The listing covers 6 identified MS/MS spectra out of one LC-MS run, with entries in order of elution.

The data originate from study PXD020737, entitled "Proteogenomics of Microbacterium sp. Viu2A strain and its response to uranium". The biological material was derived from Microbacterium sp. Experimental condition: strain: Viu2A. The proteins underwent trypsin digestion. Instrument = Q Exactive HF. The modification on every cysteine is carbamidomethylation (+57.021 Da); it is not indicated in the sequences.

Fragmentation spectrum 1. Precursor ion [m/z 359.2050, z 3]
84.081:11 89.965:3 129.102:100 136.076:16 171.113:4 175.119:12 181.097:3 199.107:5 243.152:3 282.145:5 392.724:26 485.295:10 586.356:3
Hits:
1) YKPTTPGRR (confidence 0.90)
Matched peaks: 175.12 -> y1; 485.30 -> y4; 243.15 -> y4^2; 392.72 -> y7^2; 84.08 -> immonium K-17; 136.08 -> immonium Y

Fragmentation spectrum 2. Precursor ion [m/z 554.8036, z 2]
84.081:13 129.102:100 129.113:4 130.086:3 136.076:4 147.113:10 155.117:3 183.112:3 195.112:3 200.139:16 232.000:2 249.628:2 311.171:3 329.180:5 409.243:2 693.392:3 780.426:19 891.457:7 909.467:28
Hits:
1) AKESGLNYVK (confidence 0.99)
Matched peaks: 147.11 -> y1; 409.24 -> y3; 693.39 -> y6; 780.43 -> y7; 909.47 -> y8; 200.14 -> b2; 329.18 -> b3; 129.10 -> y1-18; 130.09 -> y1-17; 891.46 -> y8-18; 183.11 -> b2-17; 311.17 -> b3-18; 84.08 -> immonium K-17; 136.08 -> immonium Y

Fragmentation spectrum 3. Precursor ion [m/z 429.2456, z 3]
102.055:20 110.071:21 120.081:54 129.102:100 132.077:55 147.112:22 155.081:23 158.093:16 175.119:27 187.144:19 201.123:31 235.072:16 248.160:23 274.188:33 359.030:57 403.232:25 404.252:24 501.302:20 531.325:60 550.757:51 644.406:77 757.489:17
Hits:
1) NQANTILKEVR (confidence 0.99)
Matched peaks: 175.12 -> y1; 274.19 -> y2; 403.23 -> y3; 531.33 -> y4; 644.41 -> y5; 757.49 -> y6; 158.09 -> y1-17; 102.06 -> immonium E

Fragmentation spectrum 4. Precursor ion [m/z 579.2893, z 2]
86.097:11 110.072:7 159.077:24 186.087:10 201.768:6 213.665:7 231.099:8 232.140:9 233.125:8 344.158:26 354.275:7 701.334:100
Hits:
1) ASGQIPGWEGR (confidence 0.90)
Matched peaks: 232.14 -> y2; 701.33 -> y6; 159.08 -> b2; 344.16 -> b4; 186.09 -> GQ internal; 86.10 -> immonium L/I

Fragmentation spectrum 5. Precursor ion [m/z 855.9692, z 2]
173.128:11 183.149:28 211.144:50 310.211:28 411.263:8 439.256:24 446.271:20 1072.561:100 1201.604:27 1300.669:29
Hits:
1) SIPLVEPTALEDGTLR (confidence 0.90)
Matched peaks: 446.27 -> y4; 1072.56 -> y10; 1201.60 -> y11; 1300.67 -> y12; 411.26 -> b4; 173.13 -> a2; 183.15 -> IP-28 internal; 211.14 -> IP internal; 310.21 -> PLV internal; 439.26 -> PLVE internal

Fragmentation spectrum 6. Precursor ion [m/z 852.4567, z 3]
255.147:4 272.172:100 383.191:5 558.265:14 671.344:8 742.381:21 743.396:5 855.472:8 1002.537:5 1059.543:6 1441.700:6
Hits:
1) STVDGTLRDLPLDGLFIAIGNDPR (confidence 0.90)
Matched peaks: 272.17 -> y2; 558.27 -> y5; 671.34 -> y6; 742.38 -> y7; 855.47 -> y8; 1002.54 -> y9; 255.15 -> y2-17; 383.19 -> PLDG internal